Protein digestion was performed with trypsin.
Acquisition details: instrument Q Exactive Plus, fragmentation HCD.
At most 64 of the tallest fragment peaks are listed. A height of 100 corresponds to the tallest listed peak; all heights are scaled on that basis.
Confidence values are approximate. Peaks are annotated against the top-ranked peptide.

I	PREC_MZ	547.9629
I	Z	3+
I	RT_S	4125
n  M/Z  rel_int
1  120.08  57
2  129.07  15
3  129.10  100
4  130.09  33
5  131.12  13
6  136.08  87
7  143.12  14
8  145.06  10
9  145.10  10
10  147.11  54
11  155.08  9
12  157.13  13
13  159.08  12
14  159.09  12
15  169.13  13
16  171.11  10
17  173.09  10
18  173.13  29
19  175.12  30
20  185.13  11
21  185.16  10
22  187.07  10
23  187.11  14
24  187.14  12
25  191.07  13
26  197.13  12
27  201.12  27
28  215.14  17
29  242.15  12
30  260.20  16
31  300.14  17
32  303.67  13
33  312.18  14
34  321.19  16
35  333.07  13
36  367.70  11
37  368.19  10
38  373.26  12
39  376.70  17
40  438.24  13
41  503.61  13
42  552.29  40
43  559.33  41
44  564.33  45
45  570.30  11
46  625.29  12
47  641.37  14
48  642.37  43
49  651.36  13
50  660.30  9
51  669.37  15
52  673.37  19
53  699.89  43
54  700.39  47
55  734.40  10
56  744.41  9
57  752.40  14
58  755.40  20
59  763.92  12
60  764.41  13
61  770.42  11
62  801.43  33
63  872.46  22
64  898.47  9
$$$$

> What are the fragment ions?
y1-H2O+ 129.10; y1-NH3+ 130.09; y1+ 147.11; a2+ 159.08; b2+ 187.07; y2+ 260.20; int(PMA) 300.14; b7-H2O++ 376.70; b4-H2O+ 438.24; b5-H2O+ 552.29; y5+ 559.33; b5+ 570.30; a6+ 641.37; b6-H2O+ 651.36; b6+ 669.37; y6+ 673.37; y7+ 744.41; b7-H2O+ 752.40; b7+ 770.42; y8+ 801.43; y9+ 872.46; b9+ 898.47

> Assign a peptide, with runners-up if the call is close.
EGLRNVTAGANPMALK
Assignment confidence: high, 99%

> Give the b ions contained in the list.
b2, b5, b6, b7 and b9.